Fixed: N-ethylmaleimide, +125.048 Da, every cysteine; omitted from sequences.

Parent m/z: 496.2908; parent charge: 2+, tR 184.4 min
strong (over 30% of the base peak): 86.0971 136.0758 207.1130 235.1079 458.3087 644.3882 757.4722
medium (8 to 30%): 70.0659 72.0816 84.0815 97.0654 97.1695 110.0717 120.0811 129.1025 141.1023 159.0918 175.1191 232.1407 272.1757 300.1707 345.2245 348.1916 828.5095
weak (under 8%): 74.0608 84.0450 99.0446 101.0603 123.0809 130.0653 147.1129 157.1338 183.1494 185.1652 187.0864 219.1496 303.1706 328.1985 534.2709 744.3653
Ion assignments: 175.1191 (y1 +R), 232.1407 (y2 +G), 345.2245 (y3 +L), 458.3087 (y4 +I), 644.3882 (y5 +W), 757.4722 (y6 +L), 828.5095 (y7 +A), 235.1079 (b2 +YA), 348.1916 (b3 +L), 534.2709 (b4 +W), 328.1985 (y3-NH3), 207.1130 (a2), 272.1757 (LW-CO internal), 300.1707 (LW internal), 86.0971 (immonium L/I), 136.0758 (immonium Y), 159.0918 (immonium W)
Candidates:
- YALWILGR: 0.99
PTMs: none; Calculated monoisotopic mass: 990.5651 Da; Error: +2.0 ppm; Explained intensity: 79%; Backbone bonds with an ion: 7 of 7; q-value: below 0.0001; Protein match: Protein mahjong (mahj, Q9W2F2); Organism: Drosophila melanogaster

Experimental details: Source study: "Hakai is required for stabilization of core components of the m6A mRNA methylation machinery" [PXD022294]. Sampled organism(s): Drosophila melanogaster. The sample: strain: S2R+; material: cells; genotype: control knockdown (lacZ dsRNA). The proteins were cleaved with trypsin. Acquisition details: instrument Q Exactive Plus, fragmentation HCD.